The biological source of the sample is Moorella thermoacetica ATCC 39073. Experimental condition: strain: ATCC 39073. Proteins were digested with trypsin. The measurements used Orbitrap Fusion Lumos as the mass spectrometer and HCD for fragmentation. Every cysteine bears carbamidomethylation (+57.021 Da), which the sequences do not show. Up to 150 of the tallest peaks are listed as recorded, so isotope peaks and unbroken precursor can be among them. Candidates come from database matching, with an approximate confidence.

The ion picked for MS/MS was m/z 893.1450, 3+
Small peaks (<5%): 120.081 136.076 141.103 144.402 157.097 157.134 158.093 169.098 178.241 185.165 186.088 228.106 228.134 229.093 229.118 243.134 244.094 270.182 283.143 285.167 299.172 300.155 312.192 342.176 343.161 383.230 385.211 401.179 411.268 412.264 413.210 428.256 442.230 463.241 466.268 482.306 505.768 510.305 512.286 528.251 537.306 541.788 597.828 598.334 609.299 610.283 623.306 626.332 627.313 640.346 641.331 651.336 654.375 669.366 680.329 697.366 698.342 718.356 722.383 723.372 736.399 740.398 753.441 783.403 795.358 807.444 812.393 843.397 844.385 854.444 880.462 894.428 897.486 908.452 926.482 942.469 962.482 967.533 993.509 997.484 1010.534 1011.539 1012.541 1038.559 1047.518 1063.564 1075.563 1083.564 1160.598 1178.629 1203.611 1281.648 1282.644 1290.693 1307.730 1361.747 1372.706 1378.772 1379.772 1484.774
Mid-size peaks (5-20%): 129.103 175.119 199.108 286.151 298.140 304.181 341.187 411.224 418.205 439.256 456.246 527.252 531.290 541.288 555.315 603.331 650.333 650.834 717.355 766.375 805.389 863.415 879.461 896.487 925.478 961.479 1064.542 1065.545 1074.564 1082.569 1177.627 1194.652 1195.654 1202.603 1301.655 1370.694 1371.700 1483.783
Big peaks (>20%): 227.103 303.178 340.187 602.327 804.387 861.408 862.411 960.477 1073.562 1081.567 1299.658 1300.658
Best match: GVLDAVNNINAIIAPELVGSDALDQR, almost certain, 99%
Monoisotopic mass: 2676.4083 Da
Mass error: +1.8 ppm
Share of listed intensity explained: 84%
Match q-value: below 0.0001
Neutral mass: 2676.413 Da
Annotation:
y8: 861.408
y2: 303.178
y12: 1299.658
int(PE): 227.103
y9: 960.477
y12 M+1: 1300.658
int(PEL): 340.187
y8 M+1: 862.411
y5: 602.327
b11: 1081.567
y7: 804.387
y10: 1073.562
y9 M+1: 961.479
int(PE-CO): 199.108
y13: 1370.694
b11-NH3: 1064.542
b11 M+1: 1082.569
y12^2: 650.333
b12: 1194.652
int(APE): 298.140
y6: 717.355
y2 M+1: 304.181
y12 M+2: 1301.655
y3: 418.205
y10 M+1: 1074.564
y1: 175.119
b9: 896.487
y13 M+1: 1371.700
b6: 555.315
int(PELV): 439.256
b12-NH3: 1177.627
b5: 456.246
y5 M+1: 603.331
a2: 129.103
y14: 1483.783
b9-NH3: 879.461
y11: 1202.603
b12 M+1: 1195.654
y2-NH3: 286.151
y8 M+2: 863.415
b11-NH3 M+1: 1065.545
y12^2 M+1: 650.834
y7 M+1: 805.389
int(IAPE): 411.224
b8-NH3: 766.375
y4: 531.290
y14 M+1: 1484.774
int(AP): 169.098
b3: 270.182
b2: 157.097
b8: 783.403
b12-NH3 M+1: 1178.629
y11 M+1: 1203.611
int(NNI): 342.176
b10: 1010.534
b4: 385.211
int(INA): 299.172
int(PE) M+1: 228.106
y8-H2O: 843.397
b14: 1378.772
b10 M+1: 1011.539
b9 M+1: 897.486
b9-NH3 M+1: 880.462
y12-H2O: 1281.648
y12-H2O M+1: 1282.644
y9 M+2: 962.482
y6 M+1: 718.356
y12-H2O^2: 641.331
int(AP-CO): 141.103
y12^2 M+2: 651.336
b10-NH3: 993.509
b13: 1307.730
b11 M+2: 1083.564
y2-H2O: 285.167
y3-NH3: 401.179
int(NI): 228.134
y8-NH3: 844.385
int(LDA): 300.155
int(NN): 229.093
b14 M+1: 1379.772
y13 M+2: 1372.706
b11-H2O: 1063.564
int(EL): 243.134
y1-NH3: 158.093
y10 M+2: 1075.563
int(NA): 186.088
int(LD): 229.118
int(DQ): 244.094
b6-H2O: 537.306
y9-H2O: 942.469
b10 M+2: 1012.541
b14-NH3: 1361.747